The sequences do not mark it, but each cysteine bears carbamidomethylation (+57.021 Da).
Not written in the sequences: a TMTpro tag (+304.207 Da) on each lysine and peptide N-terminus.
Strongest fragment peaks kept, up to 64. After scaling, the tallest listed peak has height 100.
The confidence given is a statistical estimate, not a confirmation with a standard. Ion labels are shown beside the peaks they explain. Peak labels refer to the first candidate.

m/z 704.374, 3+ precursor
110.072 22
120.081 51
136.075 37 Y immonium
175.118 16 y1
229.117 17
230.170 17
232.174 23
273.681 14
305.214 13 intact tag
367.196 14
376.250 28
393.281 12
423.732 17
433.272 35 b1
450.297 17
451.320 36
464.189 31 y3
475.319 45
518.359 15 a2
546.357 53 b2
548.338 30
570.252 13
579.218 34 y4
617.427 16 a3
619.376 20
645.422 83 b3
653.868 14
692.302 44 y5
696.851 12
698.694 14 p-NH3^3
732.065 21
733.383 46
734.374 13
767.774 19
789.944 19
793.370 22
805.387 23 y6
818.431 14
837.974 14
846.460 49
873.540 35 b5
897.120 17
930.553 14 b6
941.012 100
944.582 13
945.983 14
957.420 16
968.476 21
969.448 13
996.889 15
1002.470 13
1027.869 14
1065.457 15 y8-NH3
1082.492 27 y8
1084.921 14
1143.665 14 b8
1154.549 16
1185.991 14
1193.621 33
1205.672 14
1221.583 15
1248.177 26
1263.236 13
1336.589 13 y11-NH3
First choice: QLVIDGVNYLIDCER
Certainty: confident, 99%
Could also be: nothing close
Calculated mass: 2110.1053 Da
Explained intensity: 35%
Cleavages seen: 12 of 14
Precursor neutral mass: 2110.100 Da
Cleavage: one end was not made by the enzyme
Residues whose order the peaks leave open: I4-D5, C13-E14

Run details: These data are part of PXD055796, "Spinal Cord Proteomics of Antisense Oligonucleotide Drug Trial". Source organism: Homo sapiens. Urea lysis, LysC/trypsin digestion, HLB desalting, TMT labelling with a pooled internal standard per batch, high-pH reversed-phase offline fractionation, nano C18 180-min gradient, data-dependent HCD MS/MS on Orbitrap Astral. The sample: run type: fraction series; material: spinal cord tissue; extract: high-pH reversed-phase peptide fraction; fraction: 86. enzyme=trypsin. Measured on Orbitrap Astral (HCD).